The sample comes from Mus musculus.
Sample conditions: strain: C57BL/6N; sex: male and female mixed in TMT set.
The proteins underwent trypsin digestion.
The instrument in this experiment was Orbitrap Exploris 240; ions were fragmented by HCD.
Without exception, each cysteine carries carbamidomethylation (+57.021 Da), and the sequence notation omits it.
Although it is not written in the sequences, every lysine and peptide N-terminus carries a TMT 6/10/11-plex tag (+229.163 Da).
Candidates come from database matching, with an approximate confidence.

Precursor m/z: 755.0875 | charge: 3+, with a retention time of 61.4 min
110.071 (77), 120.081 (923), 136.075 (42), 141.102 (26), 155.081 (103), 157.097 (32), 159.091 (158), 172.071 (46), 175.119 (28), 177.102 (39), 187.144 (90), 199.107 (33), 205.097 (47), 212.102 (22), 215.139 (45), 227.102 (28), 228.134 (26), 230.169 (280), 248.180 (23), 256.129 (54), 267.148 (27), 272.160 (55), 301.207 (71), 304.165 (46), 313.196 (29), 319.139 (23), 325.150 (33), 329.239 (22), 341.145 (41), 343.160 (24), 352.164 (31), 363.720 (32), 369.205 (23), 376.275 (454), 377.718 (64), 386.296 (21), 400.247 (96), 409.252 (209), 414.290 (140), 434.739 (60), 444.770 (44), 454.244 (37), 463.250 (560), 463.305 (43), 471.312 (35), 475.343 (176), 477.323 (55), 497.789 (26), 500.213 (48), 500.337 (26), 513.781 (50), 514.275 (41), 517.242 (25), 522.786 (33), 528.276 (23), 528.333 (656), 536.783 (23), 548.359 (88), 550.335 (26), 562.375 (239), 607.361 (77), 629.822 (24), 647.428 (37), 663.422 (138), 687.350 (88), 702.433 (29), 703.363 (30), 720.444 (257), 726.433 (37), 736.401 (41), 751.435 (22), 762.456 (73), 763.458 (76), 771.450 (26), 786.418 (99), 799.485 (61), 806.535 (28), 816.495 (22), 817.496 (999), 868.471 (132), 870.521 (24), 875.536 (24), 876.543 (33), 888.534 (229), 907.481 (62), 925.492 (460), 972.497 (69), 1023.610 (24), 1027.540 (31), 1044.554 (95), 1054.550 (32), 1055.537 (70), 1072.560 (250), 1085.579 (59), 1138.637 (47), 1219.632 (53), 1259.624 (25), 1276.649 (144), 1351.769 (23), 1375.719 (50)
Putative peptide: AINPENGFFGVAPGTSVK
ID confidence: very strong
Calculated mass: 2262.2414 Da | Error: -0.3 ppm | Explained intensity: 70% | Backbone bonds with an ion: 15 of 17 | Taxon: Mus musculus | Observed mass: 2262.241 Da
Fragment annotation:
376.275,y1
475.343,y2
562.375,y3
663.422,y4
720.444,y5
817.496,y6
409.252,y6^2
888.534,y7
444.770,y7^2
301.207,b1
414.290,b2
528.333,b3
868.471,b6
925.492,b7
1072.560,b8
1219.632,b9
1276.649,b10
1375.719,b11
702.433,y5-H2O
799.485,y6-H2O
400.247,y6-H2O^2
870.521,y7-H2O
907.481,b7-H2O
1054.550,b8-H2O
1055.537,b8-NH3
1259.624,b10-NH3
386.296,a2
500.337,a3
155.081,int. PG
157.097,int. GV
172.071,int. NG
177.102,int. GF-CO
199.107,int. PE-CO
205.097,int. GF
212.102,int. NP
227.102,int. PE
228.134,int. IN
256.129,int. PGT
304.165,int. FGV
319.139,int. NGF
341.145,int. NPE
343.160,int. PGTS
352.164,int. GFF
120.081,F immonium
230.169,whole tag
Another precursor seems to contribute: QDVDVWLWQQEGSSK (3+, m/z 755.06): y2 463.305, y3 550.335, y4 607.361, b4 687.350, y5 736.401, b5 786.418, b6 972.497, b7 1085.579